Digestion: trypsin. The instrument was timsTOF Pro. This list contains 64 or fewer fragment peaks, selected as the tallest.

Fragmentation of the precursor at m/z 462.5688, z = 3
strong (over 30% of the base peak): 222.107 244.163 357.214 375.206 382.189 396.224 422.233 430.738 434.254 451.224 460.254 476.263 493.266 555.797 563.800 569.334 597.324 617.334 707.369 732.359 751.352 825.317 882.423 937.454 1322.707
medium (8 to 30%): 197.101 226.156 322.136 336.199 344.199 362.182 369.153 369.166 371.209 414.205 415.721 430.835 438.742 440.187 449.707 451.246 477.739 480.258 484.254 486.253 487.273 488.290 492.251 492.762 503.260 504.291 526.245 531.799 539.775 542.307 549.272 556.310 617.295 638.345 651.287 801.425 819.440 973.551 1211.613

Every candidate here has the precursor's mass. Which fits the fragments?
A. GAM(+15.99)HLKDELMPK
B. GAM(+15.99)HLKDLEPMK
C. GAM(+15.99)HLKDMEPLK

A fits best. The counts of b and y ions that match are 10 for A, 8 for B and 7 for C.

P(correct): 0.99
Assignments: 244.163 is y2; 617.334 is y5; 732.359 is y6; 357.214 is int LKD; 555.797 is y9^2; 375.206 is y3; 751.352 is b7-H2O; 449.707 is b8^2; 487.273 is y8^2; 486.253 is int LKDE; 526.245 is b5; 226.156 is y2-H2O; 973.551 is y8; 488.290 is y4